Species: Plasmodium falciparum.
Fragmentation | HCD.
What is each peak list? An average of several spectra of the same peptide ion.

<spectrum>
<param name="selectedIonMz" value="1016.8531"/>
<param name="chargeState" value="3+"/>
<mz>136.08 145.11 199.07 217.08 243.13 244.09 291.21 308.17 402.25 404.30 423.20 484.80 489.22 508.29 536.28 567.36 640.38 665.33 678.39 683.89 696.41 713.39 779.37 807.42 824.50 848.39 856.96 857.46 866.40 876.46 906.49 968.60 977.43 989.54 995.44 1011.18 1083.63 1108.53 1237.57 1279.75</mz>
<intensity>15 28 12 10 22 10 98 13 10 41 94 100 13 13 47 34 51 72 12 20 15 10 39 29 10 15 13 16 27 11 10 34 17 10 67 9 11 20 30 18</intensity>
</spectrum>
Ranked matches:
1) [+144.1021]-YDLENSELEVVSC[+57.0215]SPVDK[+144.1021]EYIK[+144.1021] - confident
Mods: an iTRAQ 4-plex tag on the N-terminus, carbamidomethylation on C13, an iTRAQ 4-plex tag on K18 and an iTRAQ 4-plex tag on K22 | Molecular formula: C126[13C]9H214N29[15N]3O45S | Intensity explained: 97% | Bonds covered: 19 of 21 | Residues the ladder does not order: S12-C13, P15-V16
Assigned peaks:
136.08	immonium Y
145.11	tag ion
199.07	internal SE-H2O
217.08	internal SE
243.13	internal LE
244.09	internal EN
291.21	y1
308.17	b1
402.25	internal K[+144.1021]E
404.30	y2
423.20	b2
484.80	y5++
508.29	a3
536.28	b3
567.36	y3
640.38	y8++
665.33	b4
678.39	y4-H2O
683.89	y9++
696.41	y4
713.39	internal PVDK[+144.1021]E
779.37	b5
807.42	y11++
848.39	b6-H2O
856.96	y12++
857.46	y12++ 13C
866.40	b6
876.46	internal PVDK[+144.1021]EY
906.49	y13++
968.60	y5
977.43	b7-H2O
995.44	b7
1011.18	p-NH3+++
1083.63	y6
1108.53	b8
1237.57	b9
1279.75	y8